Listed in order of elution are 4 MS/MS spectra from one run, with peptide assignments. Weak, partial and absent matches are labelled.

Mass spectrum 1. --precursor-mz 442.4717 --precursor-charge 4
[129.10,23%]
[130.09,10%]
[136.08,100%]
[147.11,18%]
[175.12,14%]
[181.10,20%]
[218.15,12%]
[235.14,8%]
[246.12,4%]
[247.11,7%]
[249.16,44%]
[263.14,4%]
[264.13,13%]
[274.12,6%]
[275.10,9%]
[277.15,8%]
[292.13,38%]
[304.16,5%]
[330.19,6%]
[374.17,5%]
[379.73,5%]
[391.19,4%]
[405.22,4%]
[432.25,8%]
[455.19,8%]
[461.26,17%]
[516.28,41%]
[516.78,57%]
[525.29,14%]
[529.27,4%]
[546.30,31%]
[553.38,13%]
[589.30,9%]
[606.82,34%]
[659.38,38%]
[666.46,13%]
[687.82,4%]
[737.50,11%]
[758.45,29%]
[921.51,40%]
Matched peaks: 147.11: y1; 687.82: b11^2; 129.10: y1-H2O; 130.09: y1-NH3; 277.15: y2-NH3; 136.08: Y immonium
Putative peptide: DRETMGHRYVEVFK (confidence 45%) or other (confidence 55%)
Neutral mass: 1765.858 Da
Probable second peptide in the scan: IYQYVINKER/3 at m/z 442.58, with 175.12: y1; 304.16: y2; 405.22: b3; 432.25: y3; 546.30: y4; 659.38: y5; 758.45: y6; 921.51: y7

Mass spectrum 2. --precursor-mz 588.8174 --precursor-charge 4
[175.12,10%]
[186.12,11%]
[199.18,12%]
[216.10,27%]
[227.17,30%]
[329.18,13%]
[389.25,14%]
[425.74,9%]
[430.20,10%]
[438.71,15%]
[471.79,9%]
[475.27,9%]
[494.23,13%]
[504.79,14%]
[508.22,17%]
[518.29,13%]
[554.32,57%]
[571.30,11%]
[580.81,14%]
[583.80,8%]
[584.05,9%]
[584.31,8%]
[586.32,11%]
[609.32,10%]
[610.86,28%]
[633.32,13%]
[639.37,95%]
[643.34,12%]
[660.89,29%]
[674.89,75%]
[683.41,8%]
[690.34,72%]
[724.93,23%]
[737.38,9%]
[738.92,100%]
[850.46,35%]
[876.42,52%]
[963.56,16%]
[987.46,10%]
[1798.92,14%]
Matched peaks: 389.25: y4; 518.29: y5; 633.32: y6; 690.34: y7; 876.42: y8; 438.71: y8^2; 504.79: b10^2; 554.32: b11^2; 610.86: b12^2; 639.37: b13^2; 674.89: b14^2; 738.92: b15^2; 186.12: y2-H2O; 430.20: y8-NH3^2; 987.46: y9-NH3; 494.23: y9-NH3^2
Putative peptide: ARPGGNRVTVVLGAQWGDEGKGK (confidence 90%)
Chemical formula: C101H166N34O31 | Neutral mass: 2351.240 Da

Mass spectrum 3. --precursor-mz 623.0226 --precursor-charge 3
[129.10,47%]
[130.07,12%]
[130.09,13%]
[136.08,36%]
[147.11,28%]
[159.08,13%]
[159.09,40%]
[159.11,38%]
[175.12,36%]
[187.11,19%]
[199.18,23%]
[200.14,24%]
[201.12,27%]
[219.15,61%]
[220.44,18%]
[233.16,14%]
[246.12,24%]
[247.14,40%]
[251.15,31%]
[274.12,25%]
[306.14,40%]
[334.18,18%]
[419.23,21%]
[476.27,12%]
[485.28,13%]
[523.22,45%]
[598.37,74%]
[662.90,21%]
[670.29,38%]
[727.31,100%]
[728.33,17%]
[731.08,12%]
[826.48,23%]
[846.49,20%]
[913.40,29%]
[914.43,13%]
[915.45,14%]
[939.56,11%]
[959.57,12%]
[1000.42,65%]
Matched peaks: 147.11: y1; 846.49: y8; 959.57: y9; 251.15: b2; 129.10: y1-H2O; 130.09: y1-NH3
Putative peptide: LHSEVDKVLSGLEILSK (confidence 75%) or other (confidence 25%)
Neutral mass: 1866.046 Da

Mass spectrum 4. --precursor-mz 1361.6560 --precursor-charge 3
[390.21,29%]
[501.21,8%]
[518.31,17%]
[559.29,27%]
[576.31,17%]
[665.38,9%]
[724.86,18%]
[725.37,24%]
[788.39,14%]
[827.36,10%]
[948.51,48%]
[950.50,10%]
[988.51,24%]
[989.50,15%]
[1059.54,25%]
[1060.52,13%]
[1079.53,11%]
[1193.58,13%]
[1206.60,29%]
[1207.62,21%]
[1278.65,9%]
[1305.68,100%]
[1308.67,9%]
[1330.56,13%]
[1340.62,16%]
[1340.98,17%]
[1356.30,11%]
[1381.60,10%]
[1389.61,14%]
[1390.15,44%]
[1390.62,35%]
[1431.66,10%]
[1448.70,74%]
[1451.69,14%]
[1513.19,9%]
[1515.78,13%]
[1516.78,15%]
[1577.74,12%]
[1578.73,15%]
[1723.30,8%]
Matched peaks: 390.21: y3; 518.31: y4; 665.38: y5; 948.51: y7; 1079.53: y8; 1193.58: y9; 1448.70: y12; 724.86: y12^2; 1577.74: y13; 576.31: b5; 788.39: b7; 988.51: b9; 1059.54: b10; 1206.60: b11; 1305.68: b12; 1431.66: y12-NH3; 559.29: b5-NH3; 501.21: internal PSANM; 725.37: y12^2 iso1; 1578.73: y13 iso1
Putative peptide: KIGYNPDTVAFVPISGWNGDNM[Oxidation]LEPSANMPWFKGWK (confidence 90%)
Chemical formula: C189H272N46O52S2 | Neutral mass: 4081.946 Da

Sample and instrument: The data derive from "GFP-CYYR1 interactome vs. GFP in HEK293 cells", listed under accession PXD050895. Sample source (organism): Homo sapiens. GFP-Trap pull-down from transfected HEK293 lysates, on-bead trypsin/LysC digestion, C18 StageTip desalting; nanoLC (50 cm C18, 91 min gradient) on Q Exactive HF-X, data-dependent top-20 HCD, label-free quantification. Protein cleavage by trypsin. The spectra come from Q Exactive HF-X, and fragmentation was by HCD.